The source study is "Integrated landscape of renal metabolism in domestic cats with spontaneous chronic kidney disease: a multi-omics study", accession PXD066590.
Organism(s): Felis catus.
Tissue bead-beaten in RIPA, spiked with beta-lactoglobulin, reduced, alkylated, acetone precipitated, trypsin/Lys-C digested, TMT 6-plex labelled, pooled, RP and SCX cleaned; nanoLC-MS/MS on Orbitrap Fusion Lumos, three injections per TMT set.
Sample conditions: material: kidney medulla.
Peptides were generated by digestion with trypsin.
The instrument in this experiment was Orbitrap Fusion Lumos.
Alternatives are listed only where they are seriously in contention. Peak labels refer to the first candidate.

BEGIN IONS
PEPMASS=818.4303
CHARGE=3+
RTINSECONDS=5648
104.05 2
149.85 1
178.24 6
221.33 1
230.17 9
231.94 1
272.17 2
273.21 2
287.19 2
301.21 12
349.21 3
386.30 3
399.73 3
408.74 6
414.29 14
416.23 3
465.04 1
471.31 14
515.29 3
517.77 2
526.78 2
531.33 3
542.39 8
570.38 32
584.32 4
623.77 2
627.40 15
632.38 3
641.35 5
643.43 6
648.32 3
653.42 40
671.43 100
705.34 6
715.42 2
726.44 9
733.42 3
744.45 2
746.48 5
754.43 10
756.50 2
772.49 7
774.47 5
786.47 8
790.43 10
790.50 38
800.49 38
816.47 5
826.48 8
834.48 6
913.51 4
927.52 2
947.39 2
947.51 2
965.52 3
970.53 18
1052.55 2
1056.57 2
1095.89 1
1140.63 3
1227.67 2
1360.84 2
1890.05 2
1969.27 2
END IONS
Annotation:
| m/z | ion |
|---|---|
| 272.17 | y2 +PR |
| 416.23 | y4 +GS |
| 515.29 | y5 +V |
| 826.48 | y8 +PTI |
| 913.51 | y9 +S |
| 970.53 | y10 +G |
| 1140.63 | y12 +GL |
| 1227.67 | y13 +S |
| 531.33 | b3 +[TMT6plex]-TTV |
| 632.38 | b4 +T |
| 733.42 | b5 +T |
| 834.48 | b6 +T |
| 965.52 | b7 +M |
| 1052.55 | b8 +S |
| 715.42 | b5-H2O |
| 816.47 | b6-H2O |
| 947.51 | b7-H2O |
| 104.05 | Imm-M |
| 230.17 | cleaved tag |
Best candidate: [TMT6plex]-TTVTTTMSSSSGLGSPTIVGSPR (prob. 90%)
Molecular formula: C99[13C]4H178N27[15N]O38S | Calculated monoisotopic mass: 2452.2682 Da | Intensity explained: 16% | Cleavages seen: 14 of 22 | Neutral mass: 2452.269 Da | Order not fixed by the main ion series: T1-V3, G12-L13, P16-I18, G20-S21, P22-R23